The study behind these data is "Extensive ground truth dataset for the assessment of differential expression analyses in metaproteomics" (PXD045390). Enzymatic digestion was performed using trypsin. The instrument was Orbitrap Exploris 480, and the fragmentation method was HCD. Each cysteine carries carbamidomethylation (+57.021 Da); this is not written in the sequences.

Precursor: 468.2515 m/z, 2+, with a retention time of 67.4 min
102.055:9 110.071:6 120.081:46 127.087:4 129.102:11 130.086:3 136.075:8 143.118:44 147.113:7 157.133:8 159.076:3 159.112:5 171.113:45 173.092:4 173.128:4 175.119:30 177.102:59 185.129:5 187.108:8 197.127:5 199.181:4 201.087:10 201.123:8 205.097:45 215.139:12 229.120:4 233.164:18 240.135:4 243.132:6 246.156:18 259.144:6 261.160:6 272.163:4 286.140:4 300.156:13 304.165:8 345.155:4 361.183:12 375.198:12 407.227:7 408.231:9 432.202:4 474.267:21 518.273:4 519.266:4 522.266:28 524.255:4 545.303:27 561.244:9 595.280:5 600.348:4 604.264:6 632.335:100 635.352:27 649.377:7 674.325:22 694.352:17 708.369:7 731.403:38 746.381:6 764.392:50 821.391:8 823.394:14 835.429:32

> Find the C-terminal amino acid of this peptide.
Arginine (R)

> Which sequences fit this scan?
{"GFVSALADR": "99%"}

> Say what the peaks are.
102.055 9 unknown
110.071 6 unknown
120.081 46 immonium F
127.087 4 unknown
129.102 11 unknown
130.086 3 unknown
136.075 8 unknown
143.118 44 unknown
147.113 7 unknown
157.133 8 int. AL-CO
159.076 3 int. SA
159.112 5 int. VS-CO
171.113 45 unknown
173.092 4 unknown
173.128 4 unknown
175.119 30 y1
177.102 59 a2
185.129 5 int. AL
187.108 8 int. VS
197.127 5 unknown
199.181 4 unknown
201.087 10 unknown
201.123 8 unknown
205.097 45 b2
215.139 12 unknown
229.120 4 unknown
233.164 18 unknown
240.135 4 unknown
243.132 6 unknown
246.156 18 unknown
259.144 6 unknown
261.160 6 unknown
272.163 4 int. SAL
286.140 4 unknown
300.156 13 int. LAD
304.165 8 b3
345.155 4 unknown
361.183 12 y3
375.198 12 unknown
407.227 7 unknown
408.231 9 unknown
432.202 4 unknown
474.267 21 y4
518.273 4 unknown
519.266 4 unknown
522.266 28 unknown
524.255 4 unknown
545.303 27 y5
561.244 9 unknown
595.280 5 unknown
600.348 4 unknown
604.264 6 unknown
632.335 100 y6
635.352 27 unknown
649.377 7 unknown
674.325 22 unknown
694.352 17 unknown
708.369 7 unknown
731.403 38 y7
746.381 6 unknown
764.392 50 unknown
821.391 8 unknown
823.394 14 unknown
835.429 32 unknown

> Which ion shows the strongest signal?
m/z 632.335 is due to y6, that is, the last 6 residues (SALADR), charge 1+.